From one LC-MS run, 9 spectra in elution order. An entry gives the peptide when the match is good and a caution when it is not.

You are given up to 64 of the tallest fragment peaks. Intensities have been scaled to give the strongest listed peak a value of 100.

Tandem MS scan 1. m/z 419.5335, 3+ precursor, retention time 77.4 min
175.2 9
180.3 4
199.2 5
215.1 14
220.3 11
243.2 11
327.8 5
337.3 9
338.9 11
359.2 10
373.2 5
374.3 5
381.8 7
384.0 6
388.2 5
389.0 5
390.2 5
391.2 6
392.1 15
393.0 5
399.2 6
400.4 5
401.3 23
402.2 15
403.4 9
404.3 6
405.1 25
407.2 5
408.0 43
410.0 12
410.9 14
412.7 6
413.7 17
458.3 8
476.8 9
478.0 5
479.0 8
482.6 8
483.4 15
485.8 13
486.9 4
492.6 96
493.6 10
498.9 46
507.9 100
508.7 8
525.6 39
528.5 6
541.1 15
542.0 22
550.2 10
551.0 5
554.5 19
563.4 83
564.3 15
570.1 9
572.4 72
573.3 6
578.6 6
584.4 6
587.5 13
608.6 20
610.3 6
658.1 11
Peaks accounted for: 175.2 y1, 215.1 a2 or y3^2, 243.2 b2, 337.3 y5^2, 413.7 parent-H2O^3, 458.3 y7^2, 507.9 y8^2, 542.0 b9^2, 572.4 y9^2, 584.4 b5
Rank 1: IEVIEIMTDR with a calcium ion in place of two protons (+37.947 Da) (unlocalised) (0.90)

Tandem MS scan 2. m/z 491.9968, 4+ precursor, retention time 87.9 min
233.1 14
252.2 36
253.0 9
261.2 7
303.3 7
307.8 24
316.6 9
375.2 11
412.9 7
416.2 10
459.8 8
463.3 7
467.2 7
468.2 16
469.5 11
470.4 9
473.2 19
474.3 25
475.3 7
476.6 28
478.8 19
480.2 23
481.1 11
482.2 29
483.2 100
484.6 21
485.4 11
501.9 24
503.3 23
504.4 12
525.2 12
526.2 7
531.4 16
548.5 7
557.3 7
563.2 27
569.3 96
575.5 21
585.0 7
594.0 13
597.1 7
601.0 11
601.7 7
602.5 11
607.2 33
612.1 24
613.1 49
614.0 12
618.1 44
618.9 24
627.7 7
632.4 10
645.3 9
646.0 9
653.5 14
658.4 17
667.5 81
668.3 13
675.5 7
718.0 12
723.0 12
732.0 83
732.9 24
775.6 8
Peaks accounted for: 375.2 y3, 482.2 b9^2, 501.9 y8^2, 575.5 y9^2, 675.5 y11^2
Rank 1: KLFIGGLSFETTEESLR with a calcium ion in place of two protons (+37.947 Da) (unlocalised) (0.90)

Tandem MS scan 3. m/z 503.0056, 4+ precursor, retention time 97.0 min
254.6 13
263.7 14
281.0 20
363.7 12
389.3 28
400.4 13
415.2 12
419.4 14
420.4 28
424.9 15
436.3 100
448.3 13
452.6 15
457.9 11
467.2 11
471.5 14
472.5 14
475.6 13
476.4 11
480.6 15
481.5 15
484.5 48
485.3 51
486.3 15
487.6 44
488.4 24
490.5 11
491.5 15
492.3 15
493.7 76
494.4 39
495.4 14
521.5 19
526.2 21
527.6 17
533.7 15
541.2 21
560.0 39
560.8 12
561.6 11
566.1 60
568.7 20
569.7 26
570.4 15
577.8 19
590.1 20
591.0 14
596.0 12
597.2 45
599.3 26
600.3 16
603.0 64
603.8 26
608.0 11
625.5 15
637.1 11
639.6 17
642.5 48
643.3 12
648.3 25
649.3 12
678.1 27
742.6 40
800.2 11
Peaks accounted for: nothing assigned
Rank 1: unidentified

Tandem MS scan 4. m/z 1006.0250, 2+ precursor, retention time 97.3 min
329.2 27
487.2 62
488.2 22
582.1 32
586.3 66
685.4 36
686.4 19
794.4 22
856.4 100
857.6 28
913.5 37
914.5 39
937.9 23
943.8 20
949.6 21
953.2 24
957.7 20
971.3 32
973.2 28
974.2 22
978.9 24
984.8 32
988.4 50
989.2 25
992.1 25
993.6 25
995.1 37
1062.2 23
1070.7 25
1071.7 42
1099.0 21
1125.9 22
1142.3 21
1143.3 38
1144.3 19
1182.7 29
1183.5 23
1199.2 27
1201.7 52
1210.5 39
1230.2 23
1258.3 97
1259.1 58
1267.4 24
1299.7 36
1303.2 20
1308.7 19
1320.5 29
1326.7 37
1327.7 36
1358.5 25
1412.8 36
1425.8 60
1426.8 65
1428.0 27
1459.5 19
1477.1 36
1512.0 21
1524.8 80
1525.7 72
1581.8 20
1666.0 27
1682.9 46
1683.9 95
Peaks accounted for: 329.2 y3, 487.2 y5, 488.2 y5+i, 586.3 y6, 685.4 y7, 686.4 y7+i, 856.4 y17^2, 913.5 y9, 1308.7 b12-H2O, 1326.7 b12, 1327.7 b12+i, 1425.8 b13, 1426.8 b13+i, 1524.8 b14, 1525.7 b14+i, 1581.8 b15, 1682.9 b16
Rank 1: (+57.02)-DQLSVLDNGVDIVVGTPGR (0.40)

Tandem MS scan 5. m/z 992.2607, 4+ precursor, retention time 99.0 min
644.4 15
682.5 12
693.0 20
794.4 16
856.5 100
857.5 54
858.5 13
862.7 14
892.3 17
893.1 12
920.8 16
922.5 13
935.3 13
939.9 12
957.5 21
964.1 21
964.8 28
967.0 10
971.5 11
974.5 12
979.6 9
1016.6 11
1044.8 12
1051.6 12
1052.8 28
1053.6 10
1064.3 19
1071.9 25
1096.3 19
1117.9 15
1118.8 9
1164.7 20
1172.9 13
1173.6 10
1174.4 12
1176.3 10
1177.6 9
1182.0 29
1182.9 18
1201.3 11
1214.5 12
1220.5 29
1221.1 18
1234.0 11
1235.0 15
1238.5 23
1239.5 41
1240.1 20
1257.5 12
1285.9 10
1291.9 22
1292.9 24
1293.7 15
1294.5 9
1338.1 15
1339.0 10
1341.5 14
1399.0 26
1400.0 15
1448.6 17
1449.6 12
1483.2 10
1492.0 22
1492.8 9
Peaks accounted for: 644.4 y6, 682.5 b11^2, 856.5 y8, 857.5 y8+i, 920.8 y17^2, 922.5 b7, 1051.6 b8, 1064.3 b17^2, 1071.9 y10, 1117.9 y20^2, 1164.7 b9, 1182.0 y21^2, 1238.5 y22^2, 1285.9 y12, 1291.9 b21^2, 1292.9 b10, 1293.7 b10+i, 1338.1 y24^2, 1341.5 b22^2, 1399.0 b23^2, 1448.6 b24^2, 1492.0 b12 or b25^2
Rank 1: (+57.02)-LHDEEIQELQAQIQEQHVQIDVDVSKPDLTAALR (0.35); alternatively LH(+57.02)DEEIQELQAQIQEQHVQIDVDVSKPDLTAALR (0.15); alternatively LHDE(+57.02)EIQELQAQIQEQHVQIDVDVSKPDLTAALR (0.05); alternatively LHDEE(+57.02)IQELQAQIQEQHVQIDVDVSKPDLTAALR (0.05)

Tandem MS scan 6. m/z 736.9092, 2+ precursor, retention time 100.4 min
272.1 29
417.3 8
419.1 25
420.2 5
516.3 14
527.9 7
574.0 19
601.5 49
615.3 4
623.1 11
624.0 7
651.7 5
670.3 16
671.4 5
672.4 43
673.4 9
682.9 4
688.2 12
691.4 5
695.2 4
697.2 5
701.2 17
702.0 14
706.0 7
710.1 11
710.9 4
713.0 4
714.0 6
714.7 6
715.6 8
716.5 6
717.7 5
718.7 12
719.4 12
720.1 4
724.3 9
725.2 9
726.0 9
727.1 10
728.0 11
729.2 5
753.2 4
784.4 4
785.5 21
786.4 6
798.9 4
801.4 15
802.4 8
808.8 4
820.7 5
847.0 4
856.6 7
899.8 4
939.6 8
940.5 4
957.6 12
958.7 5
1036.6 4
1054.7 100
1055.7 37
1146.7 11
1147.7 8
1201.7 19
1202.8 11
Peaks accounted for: 272.1 b2, 417.3 y3, 419.1 b3, 420.2 b3+i, 516.3 y4 or b4, 527.9 y10^2, 601.5 y11^2, 615.3 y5, 670.3 b6-H2O, 671.4 b6-H2O+i, 672.4 y6, 673.4 y6+i, 688.2 b6, 728.0 parent-H2O^2, 785.5 y7, 786.4 y7+i, 801.4 b7, 802.4 b7+i, 856.6 y8, 957.6 y9, 958.7 y9+i, 1036.6 y10-H2O, 1054.7 y10, 1055.7 y10+i, 1201.7 y11, 1202.8 y11+i
Rank 1: (+57.02)-VDFPTAIGVVLER (0.60); alternatively VD(+57.02)FPTAIGVVLER (0.10)

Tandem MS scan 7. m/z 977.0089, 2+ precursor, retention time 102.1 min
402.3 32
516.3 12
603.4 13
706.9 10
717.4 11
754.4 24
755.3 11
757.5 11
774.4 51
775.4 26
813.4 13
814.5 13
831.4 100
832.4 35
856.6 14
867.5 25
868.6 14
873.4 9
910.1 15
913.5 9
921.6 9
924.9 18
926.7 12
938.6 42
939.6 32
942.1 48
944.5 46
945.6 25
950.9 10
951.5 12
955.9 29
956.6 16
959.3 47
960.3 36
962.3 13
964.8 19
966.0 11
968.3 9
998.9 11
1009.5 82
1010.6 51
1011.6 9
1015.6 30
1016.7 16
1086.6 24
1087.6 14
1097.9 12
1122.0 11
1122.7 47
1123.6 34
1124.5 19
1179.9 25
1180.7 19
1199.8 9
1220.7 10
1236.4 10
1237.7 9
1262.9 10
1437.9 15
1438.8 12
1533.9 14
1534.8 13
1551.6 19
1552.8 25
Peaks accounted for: 402.3 y4, 516.3 y5, 603.4 y6, 717.4 y7, 754.4 b6, 755.3 b6+i, 774.4 y8, 775.4 y8+i, 813.4 y9-H2O, 831.4 y9, 832.4 y9+i, 867.5 b7, 868.6 b7+i, 938.6 b8, 939.6 b8+i, 944.5 y10, 945.6 y10+i, 968.3 parent-H2O^2, 1009.5 b9, 1010.6 b9+i, 1015.6 y11, 1016.7 y11+i, 1086.6 y12, 1087.6 y12+i, 1122.7 b10, 1123.6 b10+i, 1437.9 b14, 1438.8 b14+i, 1533.9 b15-H2O
Rank 1: (+57.02)-YVASYLLAALGGNSNPSAK (0.75)

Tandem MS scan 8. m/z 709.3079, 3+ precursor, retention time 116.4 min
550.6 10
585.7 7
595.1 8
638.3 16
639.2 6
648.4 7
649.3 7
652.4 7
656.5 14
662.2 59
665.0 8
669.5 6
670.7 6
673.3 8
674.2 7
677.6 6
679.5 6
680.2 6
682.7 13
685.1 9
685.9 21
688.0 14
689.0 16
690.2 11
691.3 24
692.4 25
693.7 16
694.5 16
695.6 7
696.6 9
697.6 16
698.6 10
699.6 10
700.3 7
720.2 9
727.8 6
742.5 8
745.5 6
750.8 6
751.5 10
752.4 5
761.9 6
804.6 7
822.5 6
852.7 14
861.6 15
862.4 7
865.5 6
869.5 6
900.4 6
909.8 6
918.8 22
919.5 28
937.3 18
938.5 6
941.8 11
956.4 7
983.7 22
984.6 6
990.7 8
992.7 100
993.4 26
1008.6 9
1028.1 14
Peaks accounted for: nothing assigned
Rank 1: no reliable match

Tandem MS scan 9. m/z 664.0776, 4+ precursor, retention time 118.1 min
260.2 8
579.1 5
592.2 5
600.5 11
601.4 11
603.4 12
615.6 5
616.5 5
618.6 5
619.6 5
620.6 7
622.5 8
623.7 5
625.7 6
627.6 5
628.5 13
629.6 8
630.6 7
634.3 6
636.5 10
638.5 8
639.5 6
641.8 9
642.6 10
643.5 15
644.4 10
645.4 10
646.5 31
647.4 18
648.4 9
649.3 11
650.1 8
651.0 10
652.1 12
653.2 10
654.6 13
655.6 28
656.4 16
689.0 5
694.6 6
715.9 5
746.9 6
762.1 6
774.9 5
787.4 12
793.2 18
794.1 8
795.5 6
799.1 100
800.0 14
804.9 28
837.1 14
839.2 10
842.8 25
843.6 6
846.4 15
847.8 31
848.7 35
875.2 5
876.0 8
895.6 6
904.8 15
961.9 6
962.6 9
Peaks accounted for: nothing assigned
Rank 1: no reliable match

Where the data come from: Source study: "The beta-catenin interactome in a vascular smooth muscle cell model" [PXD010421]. The sample was sourced from Rattus norvegicus. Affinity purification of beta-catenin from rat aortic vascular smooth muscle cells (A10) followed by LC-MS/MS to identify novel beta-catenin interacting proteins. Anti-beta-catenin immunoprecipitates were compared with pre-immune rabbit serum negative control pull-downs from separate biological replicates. Experimental condition: strain: A10 (ATCC CRL-1476); material: aortic vascular smooth muscle cells; medium: high glucose DMEM with 10% fetal bovine serum; treatment: rabbit serum control pull-down; extract: immunoprecipitate eluate. Proteins were proteolysed with trypsin. Fragmentation: CID; instrument: LTQ Orbitrap Elite. Fragment masses are of low resolution, good to about 0.5 m/z.